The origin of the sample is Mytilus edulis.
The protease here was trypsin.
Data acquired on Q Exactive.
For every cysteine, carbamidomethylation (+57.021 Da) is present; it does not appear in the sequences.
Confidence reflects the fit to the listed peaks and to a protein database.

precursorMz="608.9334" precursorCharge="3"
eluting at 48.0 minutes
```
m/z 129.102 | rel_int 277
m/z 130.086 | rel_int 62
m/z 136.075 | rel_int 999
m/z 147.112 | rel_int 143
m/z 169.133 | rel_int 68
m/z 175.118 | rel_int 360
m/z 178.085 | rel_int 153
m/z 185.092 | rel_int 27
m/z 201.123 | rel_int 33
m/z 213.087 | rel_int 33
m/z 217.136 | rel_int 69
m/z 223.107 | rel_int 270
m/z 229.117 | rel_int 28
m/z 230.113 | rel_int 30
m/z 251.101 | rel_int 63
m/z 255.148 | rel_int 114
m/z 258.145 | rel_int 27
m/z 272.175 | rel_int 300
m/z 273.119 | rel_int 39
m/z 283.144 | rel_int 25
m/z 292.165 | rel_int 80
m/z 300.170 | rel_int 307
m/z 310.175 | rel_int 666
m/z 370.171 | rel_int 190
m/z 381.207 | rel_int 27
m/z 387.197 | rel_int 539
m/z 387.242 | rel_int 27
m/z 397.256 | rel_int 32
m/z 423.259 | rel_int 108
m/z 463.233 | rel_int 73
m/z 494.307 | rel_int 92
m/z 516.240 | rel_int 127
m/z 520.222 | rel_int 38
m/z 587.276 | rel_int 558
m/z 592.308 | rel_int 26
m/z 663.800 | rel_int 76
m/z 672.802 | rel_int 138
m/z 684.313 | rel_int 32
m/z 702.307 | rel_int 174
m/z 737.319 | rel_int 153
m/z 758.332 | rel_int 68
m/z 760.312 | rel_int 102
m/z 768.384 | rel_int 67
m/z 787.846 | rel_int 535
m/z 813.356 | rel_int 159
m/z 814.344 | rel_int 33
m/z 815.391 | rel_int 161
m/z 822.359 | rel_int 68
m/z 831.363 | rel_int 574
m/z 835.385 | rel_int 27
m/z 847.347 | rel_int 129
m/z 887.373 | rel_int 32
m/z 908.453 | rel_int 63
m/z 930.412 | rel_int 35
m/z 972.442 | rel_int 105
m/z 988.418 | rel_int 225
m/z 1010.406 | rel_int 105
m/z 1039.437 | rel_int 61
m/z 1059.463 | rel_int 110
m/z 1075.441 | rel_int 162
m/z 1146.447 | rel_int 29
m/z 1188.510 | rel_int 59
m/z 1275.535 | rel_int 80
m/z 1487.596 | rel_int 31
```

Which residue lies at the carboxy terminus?
Arginine, written R.

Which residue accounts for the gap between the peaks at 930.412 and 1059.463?
The gap comes to 129.051. The residue that fits is glutamate (E), residue mass 129.043.

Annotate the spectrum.
y1 = 175.118, y3 = 387.197, y4 = 516.240, y5 = 587.276, y6 = 702.307, y7 = 815.391, y8 = 930.412, y9 = 1059.463, y11++ = 672.802, y12++ = 737.319, y13++ = 787.846, y14++ = 831.363, b2 = 251.101, b8 = 1010.406, y2-NH3 = 273.119, y3-NH3 = 370.171, y11-H2O++ = 663.800, y14-H2O++ = 822.359, a2 = 223.107, internal PD-CO = 185.092, internal DL-CO = 201.123, internal PD = 213.087, internal DL = 229.117, immonium Y = 136.075

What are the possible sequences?
YSTEEREDLDAEPDR, 0.99

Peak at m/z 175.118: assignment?
Assignment for m/z 175.118: y1, i.e. the last residue (R), charge 1+.